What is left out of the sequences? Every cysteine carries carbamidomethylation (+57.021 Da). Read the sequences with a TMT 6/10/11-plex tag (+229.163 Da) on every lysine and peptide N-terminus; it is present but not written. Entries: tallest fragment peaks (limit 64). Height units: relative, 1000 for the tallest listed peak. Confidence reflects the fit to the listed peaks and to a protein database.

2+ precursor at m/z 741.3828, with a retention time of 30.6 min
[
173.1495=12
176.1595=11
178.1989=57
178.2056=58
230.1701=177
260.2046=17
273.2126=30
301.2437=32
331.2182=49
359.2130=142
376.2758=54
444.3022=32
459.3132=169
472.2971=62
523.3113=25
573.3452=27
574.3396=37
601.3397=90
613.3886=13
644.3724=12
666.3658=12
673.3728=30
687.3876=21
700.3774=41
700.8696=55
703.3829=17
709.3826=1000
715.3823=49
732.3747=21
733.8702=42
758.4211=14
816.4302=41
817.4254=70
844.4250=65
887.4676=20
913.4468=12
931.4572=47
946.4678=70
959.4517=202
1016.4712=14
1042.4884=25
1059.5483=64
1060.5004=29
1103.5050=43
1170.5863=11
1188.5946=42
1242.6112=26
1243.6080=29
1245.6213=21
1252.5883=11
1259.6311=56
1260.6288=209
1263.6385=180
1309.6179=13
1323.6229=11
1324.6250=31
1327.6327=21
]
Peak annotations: 376.28: y1, 523.31: y2, 359.21: b1, 472.30: b2, 601.34: b3, 715.38: b4, 844.43: b5, 959.45: b6, 459.31: y2-CH4SO, 574.34: y3-CH4SO, 703.38: y4-CH4SO, 817.43: y5-CH4SO, 946.47: y6-CH4SO, 1059.55: y7-CH4SO, 1042.49: b7-CH4SO, 331.22: a1, 444.30: a2, 573.35: a3, 687.39: a4, 816.43: a5, 931.46: a6, 709.38: p-CH4SO^2, 732.37: p-H2O^2, 230.17: intact tag
First choice: EIENEDM[Oxidation]K
Confidence: confident
Not ruled out: none in contention
Mods: oxidation on M7; Chemical formula: C56[13C]8H106N12[15N]2O23S; Calculated mass: 1480.7485 Da; Mass error: +1.7 ppm; Matched intensity: 68%; Species: Mus musculus; Neutral mass: 1480.751 Da; Order taken from the database: none

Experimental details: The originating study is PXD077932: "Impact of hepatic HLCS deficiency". Organism: Mus musculus. Conditions of this sample: run type: fraction series; material: liver; genotype: Hlcs floxed; time: 24 h fasted; tmt mix: eGFP-injected control and iCre-injected Hlcs liver knockout; fraction: 5. enzyme=trypsin. The instrument was Orbitrap Fusion Lumos, and the fragmentation method was HCD.